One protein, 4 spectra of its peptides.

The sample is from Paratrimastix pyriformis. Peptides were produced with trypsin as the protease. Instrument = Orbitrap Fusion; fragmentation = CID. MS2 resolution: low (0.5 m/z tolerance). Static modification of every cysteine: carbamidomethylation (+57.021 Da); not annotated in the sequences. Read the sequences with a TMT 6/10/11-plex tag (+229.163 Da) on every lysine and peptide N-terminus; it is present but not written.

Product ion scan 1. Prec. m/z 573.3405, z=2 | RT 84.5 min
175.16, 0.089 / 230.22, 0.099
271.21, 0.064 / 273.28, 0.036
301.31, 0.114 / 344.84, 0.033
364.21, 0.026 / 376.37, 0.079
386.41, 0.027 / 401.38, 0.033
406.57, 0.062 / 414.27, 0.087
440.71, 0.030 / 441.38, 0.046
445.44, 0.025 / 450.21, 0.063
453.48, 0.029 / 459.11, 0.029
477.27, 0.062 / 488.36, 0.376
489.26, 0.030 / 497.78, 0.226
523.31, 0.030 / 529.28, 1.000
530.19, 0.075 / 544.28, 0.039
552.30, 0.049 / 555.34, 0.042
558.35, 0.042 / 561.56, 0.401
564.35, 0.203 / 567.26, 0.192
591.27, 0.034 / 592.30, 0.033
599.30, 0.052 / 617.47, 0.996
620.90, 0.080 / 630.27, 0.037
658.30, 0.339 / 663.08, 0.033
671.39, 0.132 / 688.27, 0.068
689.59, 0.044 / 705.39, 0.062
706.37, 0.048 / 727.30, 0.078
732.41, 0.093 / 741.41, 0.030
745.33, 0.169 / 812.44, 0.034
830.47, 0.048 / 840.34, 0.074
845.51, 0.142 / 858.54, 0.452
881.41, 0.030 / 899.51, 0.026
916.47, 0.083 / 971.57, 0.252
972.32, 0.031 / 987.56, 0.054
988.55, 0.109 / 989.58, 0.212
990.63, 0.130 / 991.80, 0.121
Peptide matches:
  AIDESLIR: near certain
Peak labels: 529.28 = b3 | 617.47 = y5 | 858.54 = b6 | 488.36 = y4 | 658.30 = b4 | 971.57 = b7 | 564.35 = precursor-H2O^2 | 745.33 = b5 | 845.51 = y7 | 301.31 = b1 | 732.41 = y6 | 175.16 = y1 | 414.27 = b2 | 530.19 = b3 iso1 | 271.21 = y2-NH3 | 599.30 = y5-H2O | 830.47 = a6 | 273.28 = a1 | 401.38 = y3 | 489.26 = y4 iso1 | 386.41 = a2

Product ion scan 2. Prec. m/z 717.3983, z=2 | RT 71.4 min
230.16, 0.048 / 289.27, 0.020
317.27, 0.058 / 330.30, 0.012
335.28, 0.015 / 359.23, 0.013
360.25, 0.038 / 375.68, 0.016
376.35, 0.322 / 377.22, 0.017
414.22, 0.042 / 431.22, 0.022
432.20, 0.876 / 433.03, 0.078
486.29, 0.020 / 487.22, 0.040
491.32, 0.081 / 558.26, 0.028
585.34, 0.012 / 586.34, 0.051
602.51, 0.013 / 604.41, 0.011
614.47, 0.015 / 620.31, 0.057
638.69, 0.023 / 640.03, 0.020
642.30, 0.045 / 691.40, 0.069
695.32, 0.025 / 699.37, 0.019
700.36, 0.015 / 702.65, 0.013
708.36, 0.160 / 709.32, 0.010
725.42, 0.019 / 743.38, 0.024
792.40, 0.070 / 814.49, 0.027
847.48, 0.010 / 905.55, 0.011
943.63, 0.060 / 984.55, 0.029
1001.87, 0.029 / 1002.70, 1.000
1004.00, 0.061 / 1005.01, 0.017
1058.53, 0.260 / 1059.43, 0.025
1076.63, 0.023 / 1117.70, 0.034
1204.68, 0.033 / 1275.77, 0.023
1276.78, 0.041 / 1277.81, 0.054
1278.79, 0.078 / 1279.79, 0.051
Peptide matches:
  SDPLTAEDK: near certain
Peak labels: 1002.70 = y7 | 432.20 = b2 | 376.35 = y1 | 1058.53 = b8 | 708.36 = precursor-H2O^2 | 491.32 = y2 | 433.03 = b2 iso1 | 792.40 = y5 | 691.40 = y4 | 943.63 = b7 | 317.27 = b1 | 620.31 = y3 | 642.30 = b4 | 414.22 = b2-H2O | 1117.70 = y8 | 984.55 = y7-H2O | 814.49 = b6 | 1059.43 = b8 iso1 | 743.38 = b5 | 289.27 = a1 | 725.42 = b5-H2O | 377.22 = y1 iso1

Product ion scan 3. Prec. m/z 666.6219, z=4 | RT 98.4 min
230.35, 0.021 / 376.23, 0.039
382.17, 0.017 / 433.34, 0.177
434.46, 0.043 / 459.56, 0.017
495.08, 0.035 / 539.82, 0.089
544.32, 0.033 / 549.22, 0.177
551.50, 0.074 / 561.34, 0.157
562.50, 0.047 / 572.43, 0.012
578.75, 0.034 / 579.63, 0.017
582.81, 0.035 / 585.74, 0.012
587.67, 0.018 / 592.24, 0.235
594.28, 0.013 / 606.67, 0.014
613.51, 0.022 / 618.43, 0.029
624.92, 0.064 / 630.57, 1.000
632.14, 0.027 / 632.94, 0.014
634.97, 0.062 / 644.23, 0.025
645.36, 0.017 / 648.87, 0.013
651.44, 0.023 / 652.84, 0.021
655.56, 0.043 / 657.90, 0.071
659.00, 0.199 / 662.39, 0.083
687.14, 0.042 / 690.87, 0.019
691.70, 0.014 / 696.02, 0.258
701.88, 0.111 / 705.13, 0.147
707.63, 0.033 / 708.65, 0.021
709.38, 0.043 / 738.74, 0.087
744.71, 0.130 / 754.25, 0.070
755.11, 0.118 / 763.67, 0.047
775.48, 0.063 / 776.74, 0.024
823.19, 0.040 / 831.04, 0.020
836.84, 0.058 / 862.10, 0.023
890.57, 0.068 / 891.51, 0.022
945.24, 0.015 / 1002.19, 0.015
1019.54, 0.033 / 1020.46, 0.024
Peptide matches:
  KIGCAIFCVHEDITQGK: near certain
Peak labels: 630.57 = b12^3 | 696.02 = b8-H2O^2 or b14-H2O^3 | 592.24 = b11^3 | 549.22 = b10^3 | 433.34 = y2 | 561.34 = y3 | 705.13 = b8^2 | 744.71 = b15^3 | 701.88 = b14^3 | 662.39 = y4 | 890.57 = y6 | 775.48 = y5 | 562.50 = y3 iso1 | 434.46 = y2 iso1 | 823.19 = b10^2 | 376.23 = y1 | 578.75 = y8^2 | 1019.54 = y7 | 544.32 = y3-NH3 | 1020.46 = y7 iso1 | 891.51 = y6 iso1

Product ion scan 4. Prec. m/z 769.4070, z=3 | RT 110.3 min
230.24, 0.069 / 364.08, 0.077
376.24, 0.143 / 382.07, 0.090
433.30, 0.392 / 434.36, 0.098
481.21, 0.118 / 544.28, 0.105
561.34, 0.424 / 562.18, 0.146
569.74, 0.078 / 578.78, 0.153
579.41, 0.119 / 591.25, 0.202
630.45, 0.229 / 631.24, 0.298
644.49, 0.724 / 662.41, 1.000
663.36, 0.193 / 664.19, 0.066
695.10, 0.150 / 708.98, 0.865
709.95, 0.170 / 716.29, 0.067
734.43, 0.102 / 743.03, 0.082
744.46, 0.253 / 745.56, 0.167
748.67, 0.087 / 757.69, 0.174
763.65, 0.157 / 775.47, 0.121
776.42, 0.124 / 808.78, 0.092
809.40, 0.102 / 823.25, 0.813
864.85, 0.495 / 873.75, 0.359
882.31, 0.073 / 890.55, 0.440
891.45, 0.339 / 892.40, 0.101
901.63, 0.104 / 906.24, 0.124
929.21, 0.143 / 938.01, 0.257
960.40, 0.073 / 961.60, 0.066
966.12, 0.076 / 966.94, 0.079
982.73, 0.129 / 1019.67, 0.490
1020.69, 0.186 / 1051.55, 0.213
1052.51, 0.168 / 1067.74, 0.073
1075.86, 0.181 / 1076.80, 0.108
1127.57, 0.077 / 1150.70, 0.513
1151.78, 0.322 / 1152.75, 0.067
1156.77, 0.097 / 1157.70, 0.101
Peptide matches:
  IGCAIFCVHEDITQGK: near certain
Peak labels: 662.41 = y4 | 708.98 = b10^2 | 823.25 = b12^2 | 644.49 = b9^2 | 1150.70 = b8 | 1019.67 = y7 | 890.55 = y6 | 561.34 = y3 | 433.30 = y2 | 873.75 = b13^2 or y13^2 | 1151.78 = b8 iso1 | 631.24 = b4 | 744.46 = b5 | 1051.55 = b7 | 663.36 = y4 iso1 | 1020.69 = y7 iso1 | 1052.51 = b7 iso1 | 763.65 = precursor-H2O^3 | 578.78 = y8^2 | 562.18 = y3 iso1 | 376.24 = y1 | 982.73 = y15^2 | 775.47 = y5 | 434.36 = y2 iso1 | 1156.77 = y8 | 569.74 = y8-H2O^2 | 966.12 = b15^2

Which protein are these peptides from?
Actin binding protein (PAPYR_5280, A0ABQ8UHQ0).

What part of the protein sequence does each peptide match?
AIDESLIR (468-475), SDPLTAEDK (477-485), KIGCAIFCVHEDITQGK (498-514), IGCAIFCVHEDITQGK (499-514).

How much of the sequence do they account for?
Coverage 6% (34/532 residues).